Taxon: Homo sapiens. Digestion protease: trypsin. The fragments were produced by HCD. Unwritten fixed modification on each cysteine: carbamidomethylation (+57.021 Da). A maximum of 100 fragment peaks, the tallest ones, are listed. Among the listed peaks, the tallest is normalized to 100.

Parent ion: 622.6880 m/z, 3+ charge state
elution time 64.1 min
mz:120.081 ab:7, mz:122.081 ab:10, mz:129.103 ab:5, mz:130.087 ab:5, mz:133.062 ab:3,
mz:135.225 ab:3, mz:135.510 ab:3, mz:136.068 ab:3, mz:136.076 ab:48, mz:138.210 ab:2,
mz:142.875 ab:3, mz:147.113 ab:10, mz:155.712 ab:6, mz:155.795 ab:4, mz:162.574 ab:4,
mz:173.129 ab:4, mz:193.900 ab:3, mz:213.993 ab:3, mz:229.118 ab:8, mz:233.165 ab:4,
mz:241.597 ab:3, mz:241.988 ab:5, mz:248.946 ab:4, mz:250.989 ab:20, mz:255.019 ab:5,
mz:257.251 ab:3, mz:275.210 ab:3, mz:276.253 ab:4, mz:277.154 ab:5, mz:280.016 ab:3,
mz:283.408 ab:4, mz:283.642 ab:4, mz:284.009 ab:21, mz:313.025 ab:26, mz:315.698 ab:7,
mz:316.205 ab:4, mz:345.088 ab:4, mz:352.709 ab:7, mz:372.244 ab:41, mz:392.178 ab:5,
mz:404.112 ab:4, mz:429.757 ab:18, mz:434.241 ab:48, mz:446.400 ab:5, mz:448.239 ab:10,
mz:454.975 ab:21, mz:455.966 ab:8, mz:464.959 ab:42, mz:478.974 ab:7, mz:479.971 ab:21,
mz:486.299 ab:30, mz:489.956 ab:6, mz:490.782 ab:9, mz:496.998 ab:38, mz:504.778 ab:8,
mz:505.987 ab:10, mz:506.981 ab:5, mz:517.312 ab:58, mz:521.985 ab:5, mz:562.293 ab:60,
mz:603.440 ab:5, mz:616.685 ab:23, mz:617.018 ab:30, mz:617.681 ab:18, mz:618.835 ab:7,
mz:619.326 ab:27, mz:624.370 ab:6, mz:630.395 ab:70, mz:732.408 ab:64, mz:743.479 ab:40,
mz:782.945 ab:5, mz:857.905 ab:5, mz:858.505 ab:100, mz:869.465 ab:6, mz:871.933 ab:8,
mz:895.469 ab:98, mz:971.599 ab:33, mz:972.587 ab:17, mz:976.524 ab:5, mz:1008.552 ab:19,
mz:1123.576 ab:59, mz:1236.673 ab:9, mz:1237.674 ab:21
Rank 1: FLRSDLYLDLINQKK
Confidence: 99%
Also possible: none close
Modified residues: none
Elemental formula: C86H140N22O24
Mass error: +0.6 ppm
Explained intensity: 65%
Bonds covered: 9 of 14
Protein match: Regulator of G-protein signaling 3 (RGS3, P49796)
Taxon: Homo sapiens
Stretches of unproven order: F1-D5, N12-Q13
Annotated peaks:
120.081,Imm-F
129.103,y1-18
130.087,y1-17
136.076,Imm-Y
147.113,y1
229.118,int(DL)
233.165,a2
275.210,y2
277.154,int(LY)
315.698,y5^2
372.244,y6^2
429.757,y7^2
448.239,b7^2
486.299,y8^2
504.778,b8^2
517.312,y4
562.293,b9^2
616.685,parent-18^3
617.018,parent-17^3
618.835,b10^2
619.326,b5
624.370,y10^2
630.395,y5
732.408,b6
743.479,y6
858.505,y7
895.469,b7
971.599,y8
1008.552,b8
1123.576,b9
1236.673,b10